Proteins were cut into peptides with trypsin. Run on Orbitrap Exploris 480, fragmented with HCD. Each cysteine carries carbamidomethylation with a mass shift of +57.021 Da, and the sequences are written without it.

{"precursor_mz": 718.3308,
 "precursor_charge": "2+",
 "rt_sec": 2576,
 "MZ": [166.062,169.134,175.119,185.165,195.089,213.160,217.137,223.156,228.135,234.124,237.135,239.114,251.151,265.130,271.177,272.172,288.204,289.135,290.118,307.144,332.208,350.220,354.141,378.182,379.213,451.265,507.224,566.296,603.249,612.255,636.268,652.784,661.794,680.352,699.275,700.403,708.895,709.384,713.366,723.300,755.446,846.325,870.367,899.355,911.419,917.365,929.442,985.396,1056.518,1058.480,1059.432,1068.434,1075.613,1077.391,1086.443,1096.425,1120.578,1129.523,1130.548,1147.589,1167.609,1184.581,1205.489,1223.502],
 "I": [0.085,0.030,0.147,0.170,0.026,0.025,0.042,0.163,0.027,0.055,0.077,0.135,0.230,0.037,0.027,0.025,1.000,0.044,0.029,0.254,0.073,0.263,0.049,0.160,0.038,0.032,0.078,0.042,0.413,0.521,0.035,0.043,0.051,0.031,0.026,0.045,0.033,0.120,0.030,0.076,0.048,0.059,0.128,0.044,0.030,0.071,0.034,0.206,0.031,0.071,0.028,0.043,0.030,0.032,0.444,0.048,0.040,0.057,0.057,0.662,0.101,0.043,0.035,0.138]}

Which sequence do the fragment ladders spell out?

A neutral mass of 1434.647 Da follows from the precursor at m/z 718.3308 with charge 2+.

The y series is read from the C-terminus and starts from water plus a proton (19.018):
y2 307.144: +288.126 = a gap that fits C(+57.02) + K (order open)
y3 378.182: +71.038 = A
y4 507.224: +129.042 = E
y5 636.268: +129.044 = E
y6 723.300: +87.032 = S
y7 870.367: +147.067 = F
y8 985.396: +115.029 = D
y9 1086.443: +101.047 = T
y10 1223.502: +137.059 = H
Going from the last y ion to the whole peptide (MH+): 212.15 = a gap that fits L/I + V (order open)

b-ion ladder, read starting at the N-terminus, from a single proton (1.007):
b2 213.160: +212.153 = a gap that fits L/I + V (order open)
b3 350.220: +137.060 = H
b4 451.265: +101.045 = T
b5 566.296: +115.031 = D
b6 713.366: +147.070 = F
b8 929.442: +216.076 = a gap that fits D + T, or E + S (order open)
b9 1058.480: +129.038 = E
b10 1129.523: +71.043 = A
Interval from the last b ion to the full peptide (MH+ less H2O): 288.12 = a gap that fits C(+57.02) + K (order open)

Reading, N- to C-terminus: (212.153 Da)HTDFSEEA(288.126 Da) (unresolved stretches are given as masses).

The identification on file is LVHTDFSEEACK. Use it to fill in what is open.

LV accounts for the 212.153 gap (calc. 212.152).
C[Carbamidomethyl]K accounts for the 288.126 gap (calc. 288.126).
Whole peptide: calculated 1434.645 Da, measured 1434.647.

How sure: confident, 99%
Annotated peaks: a2 at 185.165 | b2 at 213.160 | int VH at 237.135 | int HT at 239.114 | y2-H2O at 289.135 | y2-NH3 at 290.118 | y2 at 307.144 | b3-H2O at 332.208 | b3 at 350.220 | int HTD at 354.141 | y3 at 378.182 | b4 at 451.265 | y4 at 507.224 | b5 at 566.296 | y10-H2O²⁺ at 603.249 | y10²⁺ at 612.255 | y5 at 636.268 | y11-H2O²⁺ at 652.784 | y11²⁺ at 661.794 | b6 at 713.366 | y6 at 723.300 | y7 at 870.367 | b8 at 929.442 | y8 at 985.396 | b9 at 1058.480 | y9-H2O at 1068.434 | y9 at 1086.443 | b10 at 1129.523 | y10-H2O at 1205.489 | y10 at 1223.502